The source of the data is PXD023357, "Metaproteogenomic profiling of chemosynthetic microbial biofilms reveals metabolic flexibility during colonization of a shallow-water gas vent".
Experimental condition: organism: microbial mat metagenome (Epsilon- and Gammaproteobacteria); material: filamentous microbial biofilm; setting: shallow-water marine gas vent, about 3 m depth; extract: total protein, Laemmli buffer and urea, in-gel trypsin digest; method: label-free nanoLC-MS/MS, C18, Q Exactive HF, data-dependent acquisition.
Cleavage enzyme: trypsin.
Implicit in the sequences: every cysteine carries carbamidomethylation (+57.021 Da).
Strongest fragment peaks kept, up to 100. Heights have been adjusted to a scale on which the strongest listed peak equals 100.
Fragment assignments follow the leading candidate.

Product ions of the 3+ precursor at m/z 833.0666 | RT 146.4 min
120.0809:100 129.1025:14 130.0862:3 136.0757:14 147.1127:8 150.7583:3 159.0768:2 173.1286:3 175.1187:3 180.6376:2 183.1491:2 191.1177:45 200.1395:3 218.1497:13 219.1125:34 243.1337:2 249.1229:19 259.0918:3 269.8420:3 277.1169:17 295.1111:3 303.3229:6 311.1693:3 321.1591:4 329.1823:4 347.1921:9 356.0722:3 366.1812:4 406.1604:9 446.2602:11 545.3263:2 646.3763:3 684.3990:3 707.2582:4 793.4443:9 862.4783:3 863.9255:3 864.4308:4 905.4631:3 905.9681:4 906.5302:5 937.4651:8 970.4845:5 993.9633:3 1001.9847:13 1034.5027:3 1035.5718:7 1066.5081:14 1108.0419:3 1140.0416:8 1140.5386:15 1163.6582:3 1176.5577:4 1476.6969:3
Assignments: 147.11 = y1; 218.15 = y2; 347.19 = y3; 446.26 = y4; 545.33 = y5; 646.38 = y6; 793.44 = y7; 906.53 = y8; 1035.57 = y9; 1163.66 = y10; 863.93 = y15++; 937.47 = y16++; 1001.98 = y17++; 1066.51 = y18++; 1140.04 = y19++; 219.11 = b2; 366.18 = b3; 129.10 = y1-H2O; 130.09 = y1-NH3; 200.14 = y2-H2O; 329.18 = y3-H2O; 905.46 = y16-CH4SO++; 1034.50 = y18-CH4SO++; 1108.04 = y19-CH4SO++; 191.12 = a2; 243.13 = int EL; 249.12 = int FT; 259.09 = int EE; 277.12 = int FE; 295.11 = int FM(+15.99); 406.16 = int FEE; 120.08 = F immonium; 864.43 = y15++ M+1; 905.97 = y16-CH4SO++ M+1; 1140.54 = y19++ M+1
Ranked matches:
1. FAFEEFM(+15.99)TDEAKELFTVVEAK: confident, 99%
PTMs: oxidation on M7; Chemical formula: C115H169N23O37S; Calculated mass: 2496.1770 Da; Bonds covered: 15 of 20; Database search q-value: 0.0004; Precursor neutral mass: 2496.178 Da